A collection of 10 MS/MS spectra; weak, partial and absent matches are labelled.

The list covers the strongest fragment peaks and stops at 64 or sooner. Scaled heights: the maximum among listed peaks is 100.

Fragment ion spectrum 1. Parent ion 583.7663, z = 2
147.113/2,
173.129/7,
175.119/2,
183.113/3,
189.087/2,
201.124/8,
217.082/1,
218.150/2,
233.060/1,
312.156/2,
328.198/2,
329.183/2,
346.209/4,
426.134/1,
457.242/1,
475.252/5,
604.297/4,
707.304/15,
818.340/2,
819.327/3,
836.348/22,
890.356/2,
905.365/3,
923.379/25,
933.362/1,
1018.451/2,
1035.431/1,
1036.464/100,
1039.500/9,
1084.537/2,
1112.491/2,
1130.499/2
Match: not identified

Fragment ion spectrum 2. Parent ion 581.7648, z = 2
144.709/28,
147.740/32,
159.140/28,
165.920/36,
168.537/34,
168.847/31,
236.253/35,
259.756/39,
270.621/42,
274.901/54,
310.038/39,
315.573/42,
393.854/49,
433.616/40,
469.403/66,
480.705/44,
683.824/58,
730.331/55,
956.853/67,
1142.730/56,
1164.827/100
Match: no peptide assigned

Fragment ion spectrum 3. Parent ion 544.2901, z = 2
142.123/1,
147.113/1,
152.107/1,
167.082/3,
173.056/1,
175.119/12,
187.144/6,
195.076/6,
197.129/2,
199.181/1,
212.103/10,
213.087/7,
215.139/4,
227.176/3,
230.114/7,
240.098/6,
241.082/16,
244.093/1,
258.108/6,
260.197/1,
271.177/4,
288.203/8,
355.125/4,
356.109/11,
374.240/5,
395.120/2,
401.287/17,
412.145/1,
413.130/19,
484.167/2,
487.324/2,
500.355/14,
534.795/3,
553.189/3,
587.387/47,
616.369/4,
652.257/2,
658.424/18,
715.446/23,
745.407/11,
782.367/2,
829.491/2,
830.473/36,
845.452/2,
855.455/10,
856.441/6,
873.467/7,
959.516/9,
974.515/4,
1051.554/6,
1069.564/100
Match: QEKIEGDLR
Assignment confidence: 60%
Alternative assignments: other, probability 40%
Fragment matches:
142.123/1 (unknown),
147.113/1 (unknown),
152.107/1 (unknown),
167.082/3 (unknown),
173.056/1 (unknown),
175.119/12 (y1),
187.144/6 (unknown),
195.076/6 (unknown),
197.129/2 (unknown),
199.181/1 (unknown),
212.103/10 (unknown),
213.087/7 (unknown),
215.139/4 (unknown),
227.176/3 (unknown),
230.114/7 (a2),
240.098/6 (b2-H2O),
241.082/16 (b2-NH3),
244.093/1 (unknown),
258.108/6 (b2),
260.197/1 (unknown),
271.177/4 (y2-NH3),
288.203/8 (y2),
355.125/4 (unknown),
356.109/11 (unknown),
374.240/5 (unknown),
395.120/2 (unknown),
401.287/17 (unknown),
412.145/1 (unknown),
413.130/19 (unknown),
484.167/2 (unknown),
487.324/2 (unknown),
500.355/14 (unknown),
534.795/3 (unknown),
553.189/3 (unknown),
587.387/47 (unknown),
616.369/4 (unknown),
652.257/2 (unknown),
658.424/18 (unknown),
715.446/23 (unknown),
745.407/11 (unknown),
782.367/2 (b7-H2O),
829.491/2 (unknown),
830.473/36 (y7),
845.452/2 (unknown),
855.455/10 (unknown),
856.441/6 (unknown),
873.467/7 (unknown),
959.516/9 (y8),
974.515/4 (unknown),
1051.554/6 (unknown),
1069.564/100 (unknown)

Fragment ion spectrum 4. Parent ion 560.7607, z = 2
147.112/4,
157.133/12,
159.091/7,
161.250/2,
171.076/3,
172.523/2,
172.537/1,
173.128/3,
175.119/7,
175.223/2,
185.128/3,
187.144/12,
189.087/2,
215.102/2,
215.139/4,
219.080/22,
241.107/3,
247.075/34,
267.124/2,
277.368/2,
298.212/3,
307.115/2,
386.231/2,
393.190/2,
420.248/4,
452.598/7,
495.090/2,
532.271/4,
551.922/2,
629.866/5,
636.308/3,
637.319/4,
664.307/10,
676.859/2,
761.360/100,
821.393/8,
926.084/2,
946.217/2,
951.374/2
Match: DMIPTEMQR
Assignment confidence: 55%
Alternative assignments: other, probability 45%
Fragment matches:
147.112/4 (unknown),
157.133/12 (unknown),
159.091/7 (unknown),
161.250/2 (unknown),
171.076/3 (unknown),
172.523/2 (unknown),
172.537/1 (unknown),
173.128/3 (unknown),
175.119/7 (y1),
175.223/2 (unknown),
185.128/3 (unknown),
187.144/12 (unknown),
189.087/2 (unknown),
215.102/2 (unknown),
215.139/4 (unknown),
219.080/22 (a2),
241.107/3 (unknown),
247.075/34 (b2),
267.124/2 (unknown),
277.368/2 (unknown),
298.212/3 (unknown),
307.115/2 (unknown),
386.231/2 (unknown),
393.190/2 (unknown),
420.248/4 (unknown),
452.598/7 (unknown),
495.090/2 (unknown),
532.271/4 (unknown),
551.922/2 (unknown),
629.866/5 (unknown),
636.308/3 (unknown),
637.319/4 (unknown),
664.307/10 (y5),
676.859/2 (unknown),
761.360/100 (y6),
821.393/8 (unknown),
926.084/2 (unknown),
946.217/2 (unknown),
951.374/2 (unknown)

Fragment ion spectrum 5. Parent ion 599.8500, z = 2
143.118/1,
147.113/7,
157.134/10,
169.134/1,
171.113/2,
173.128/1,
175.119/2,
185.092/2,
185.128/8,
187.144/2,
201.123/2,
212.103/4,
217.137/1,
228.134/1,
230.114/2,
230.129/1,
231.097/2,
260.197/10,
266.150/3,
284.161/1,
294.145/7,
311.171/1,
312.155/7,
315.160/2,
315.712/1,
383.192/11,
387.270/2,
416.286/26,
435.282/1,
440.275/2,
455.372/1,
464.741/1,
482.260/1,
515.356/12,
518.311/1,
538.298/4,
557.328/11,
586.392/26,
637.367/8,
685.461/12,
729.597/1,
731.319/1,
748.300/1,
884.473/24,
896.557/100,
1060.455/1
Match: no confident match

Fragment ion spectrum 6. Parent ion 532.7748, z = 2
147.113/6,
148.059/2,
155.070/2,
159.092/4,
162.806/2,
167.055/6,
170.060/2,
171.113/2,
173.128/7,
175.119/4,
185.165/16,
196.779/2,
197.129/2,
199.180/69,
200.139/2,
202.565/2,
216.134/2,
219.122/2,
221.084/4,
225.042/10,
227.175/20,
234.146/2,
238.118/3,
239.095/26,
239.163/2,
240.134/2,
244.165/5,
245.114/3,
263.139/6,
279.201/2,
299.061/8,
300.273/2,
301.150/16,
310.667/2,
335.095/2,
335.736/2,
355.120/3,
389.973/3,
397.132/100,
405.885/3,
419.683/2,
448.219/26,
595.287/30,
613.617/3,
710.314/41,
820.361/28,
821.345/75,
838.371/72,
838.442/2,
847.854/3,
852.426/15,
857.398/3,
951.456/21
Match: none found

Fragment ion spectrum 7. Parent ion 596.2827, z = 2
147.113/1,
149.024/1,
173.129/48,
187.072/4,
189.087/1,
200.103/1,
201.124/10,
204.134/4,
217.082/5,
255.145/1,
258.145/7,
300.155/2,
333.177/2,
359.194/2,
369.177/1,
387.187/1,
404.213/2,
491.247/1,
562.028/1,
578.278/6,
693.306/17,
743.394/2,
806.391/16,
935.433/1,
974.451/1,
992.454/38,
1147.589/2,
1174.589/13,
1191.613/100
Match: RQDVDSESQK
Assignment confidence: 85%
Alternative assignments: other, probability 15%
PTMs: none
Molecular formula: C46H78N16O21
Calculated monoisotopic mass: 1190.5527 Da
Backbone bonds with an ion: 4 of 9
Protein: Zinc finger CCCH domain-containing protein 13 (Zc3h13, E9Q784)
Fragment matches:
147.113/1 (y1),
149.024/1 (unknown),
173.129/48 (unknown),
187.072/4 (unknown),
189.087/1 (unknown),
200.103/1 (unknown),
201.124/10 (unknown),
204.134/4 (unknown),
217.082/5 (unknown),
255.145/1 (unknown),
258.145/7 (y2-NH3),
300.155/2 (unknown),
333.177/2 (unknown),
359.194/2 (unknown),
369.177/1 (unknown),
387.187/1 (unknown),
404.213/2 (unknown),
491.247/1 (y4),
562.028/1 (unknown),
578.278/6 (y5),
693.306/17 (y6),
743.394/2 (unknown),
806.391/16 (unknown),
935.433/1 (unknown),
974.451/1 (unknown),
992.454/38 (unknown),
1147.589/2 (unknown),
1174.589/13 (unknown),
1191.613/100 (unknown)

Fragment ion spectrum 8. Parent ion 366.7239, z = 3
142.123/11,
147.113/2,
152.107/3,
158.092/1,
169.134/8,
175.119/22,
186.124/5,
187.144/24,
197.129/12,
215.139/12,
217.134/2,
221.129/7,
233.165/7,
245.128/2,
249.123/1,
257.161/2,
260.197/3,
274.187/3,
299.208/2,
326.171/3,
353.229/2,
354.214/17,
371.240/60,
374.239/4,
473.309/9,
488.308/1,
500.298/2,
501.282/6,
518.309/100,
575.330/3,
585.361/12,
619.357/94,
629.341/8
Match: no reliable match

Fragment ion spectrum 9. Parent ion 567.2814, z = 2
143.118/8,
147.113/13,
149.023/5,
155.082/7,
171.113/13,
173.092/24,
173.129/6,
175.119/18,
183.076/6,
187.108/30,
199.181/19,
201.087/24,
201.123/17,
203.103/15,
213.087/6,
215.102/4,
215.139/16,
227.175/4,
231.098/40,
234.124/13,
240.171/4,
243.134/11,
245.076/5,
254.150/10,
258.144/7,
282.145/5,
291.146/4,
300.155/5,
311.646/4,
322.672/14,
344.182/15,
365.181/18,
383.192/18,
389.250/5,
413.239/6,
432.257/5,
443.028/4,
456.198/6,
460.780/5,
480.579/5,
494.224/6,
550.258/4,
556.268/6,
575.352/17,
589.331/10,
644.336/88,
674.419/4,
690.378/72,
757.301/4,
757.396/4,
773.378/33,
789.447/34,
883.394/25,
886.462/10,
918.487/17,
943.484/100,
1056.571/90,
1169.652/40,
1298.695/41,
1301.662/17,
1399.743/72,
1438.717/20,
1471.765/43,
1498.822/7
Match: no confident match

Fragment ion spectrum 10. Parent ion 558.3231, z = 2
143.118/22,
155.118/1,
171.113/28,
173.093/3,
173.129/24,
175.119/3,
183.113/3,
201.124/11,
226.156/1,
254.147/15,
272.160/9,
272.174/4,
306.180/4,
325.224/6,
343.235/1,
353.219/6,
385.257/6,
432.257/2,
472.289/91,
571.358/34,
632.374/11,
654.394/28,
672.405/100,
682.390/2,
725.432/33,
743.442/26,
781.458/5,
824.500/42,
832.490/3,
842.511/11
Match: no peptide assigned

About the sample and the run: The sample was sourced from Mus musculus. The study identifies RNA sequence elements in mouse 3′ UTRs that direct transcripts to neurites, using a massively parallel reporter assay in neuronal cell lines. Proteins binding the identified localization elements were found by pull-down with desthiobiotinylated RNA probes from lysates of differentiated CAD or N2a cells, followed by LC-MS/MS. Proteins were cut into peptides with trypsin. Source instrument: Q Exactive HF. The software merged each recognised isotope cluster into one peak at charge 1.